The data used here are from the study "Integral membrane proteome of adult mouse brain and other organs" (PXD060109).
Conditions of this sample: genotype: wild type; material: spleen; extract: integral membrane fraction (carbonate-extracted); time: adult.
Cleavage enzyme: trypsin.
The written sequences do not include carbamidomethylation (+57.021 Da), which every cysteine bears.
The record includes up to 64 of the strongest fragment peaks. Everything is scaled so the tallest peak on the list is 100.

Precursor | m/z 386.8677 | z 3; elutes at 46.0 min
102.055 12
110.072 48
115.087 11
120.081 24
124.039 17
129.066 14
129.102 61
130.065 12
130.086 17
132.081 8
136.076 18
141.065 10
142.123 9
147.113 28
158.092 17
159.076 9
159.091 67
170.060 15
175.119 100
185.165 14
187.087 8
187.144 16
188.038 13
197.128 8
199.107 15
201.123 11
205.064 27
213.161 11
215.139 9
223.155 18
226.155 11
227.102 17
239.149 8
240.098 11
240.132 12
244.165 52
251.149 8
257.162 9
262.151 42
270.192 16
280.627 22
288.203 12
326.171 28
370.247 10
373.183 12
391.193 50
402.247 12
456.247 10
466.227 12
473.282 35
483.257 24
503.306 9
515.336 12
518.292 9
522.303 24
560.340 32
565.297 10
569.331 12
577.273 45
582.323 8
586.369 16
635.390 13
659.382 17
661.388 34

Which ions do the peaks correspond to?
175.119: y1 +R; 262.151: y2 +S; 391.193: y3 +E; 577.273: y4 +W; 257.162: b2 +KQ; 483.257: b4 +PE; 582.323: b5 +V; 158.092: y1-NH3; 373.183: y3-H2O; 280.627: y4-NH3++; 239.149: b2-H2O; 240.132: b2-NH3; 120.081: b2-H2O++; 466.227: b4-NH3; 565.297: b5-NH3; 326.171: int. PEV; 102.055: E immonium; 159.091: W immonium

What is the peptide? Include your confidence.
KQPEVWESR
P(correct): 99%

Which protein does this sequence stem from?
SUN domain-containing protein 2 (Sun2, Q8BJS4), residues 270 to 278; it is shared, with other genes numbering 1.

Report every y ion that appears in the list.
y1, y2, y3 and y4.